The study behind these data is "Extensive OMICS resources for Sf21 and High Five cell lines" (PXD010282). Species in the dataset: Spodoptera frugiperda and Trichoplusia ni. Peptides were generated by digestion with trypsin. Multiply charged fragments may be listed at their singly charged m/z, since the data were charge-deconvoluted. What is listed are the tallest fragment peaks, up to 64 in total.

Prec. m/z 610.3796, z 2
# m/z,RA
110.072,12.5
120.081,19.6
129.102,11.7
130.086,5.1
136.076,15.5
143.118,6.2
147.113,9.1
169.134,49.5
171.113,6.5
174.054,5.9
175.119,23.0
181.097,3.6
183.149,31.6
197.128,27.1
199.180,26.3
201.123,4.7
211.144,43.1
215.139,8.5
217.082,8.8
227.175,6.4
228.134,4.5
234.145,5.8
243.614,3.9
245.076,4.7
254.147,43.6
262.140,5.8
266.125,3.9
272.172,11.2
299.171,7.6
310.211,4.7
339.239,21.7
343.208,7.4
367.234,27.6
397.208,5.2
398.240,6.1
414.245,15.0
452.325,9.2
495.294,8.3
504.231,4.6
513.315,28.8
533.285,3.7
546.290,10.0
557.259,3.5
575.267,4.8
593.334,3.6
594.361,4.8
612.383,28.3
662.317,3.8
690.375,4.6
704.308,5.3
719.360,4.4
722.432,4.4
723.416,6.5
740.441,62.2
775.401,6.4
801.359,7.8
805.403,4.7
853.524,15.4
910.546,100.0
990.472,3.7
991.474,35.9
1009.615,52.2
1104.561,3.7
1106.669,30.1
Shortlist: {"LPVGIQVVAAPR": "near certain, 99%"}
PTMs: none
Calculated monoisotopic mass: 1218.7448 Da
Share of listed intensity explained: 70%
Cleavages seen: 11 of 11
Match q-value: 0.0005
Marked peaks: y9 910.546, y7 740.441, y10 1009.615, internal PV-CO 169.134, internal PVG 254.147, b2 211.144, a2 183.149, y11 1106.669, y5 513.315, y6 612.383, b4 367.234, internal PV 197.128, y1 175.119, a4 339.239, y8 853.524, y4 414.245, y2 272.172, internal PVGIQ 495.294, internal GIQ 299.171, y3 343.208, internal GI 171.113, y7-NH3 723.416, internal GI-CO 143.118, internal VGIQ 398.240, internal PVGIQV 594.361, b3 310.211, internal QV 228.134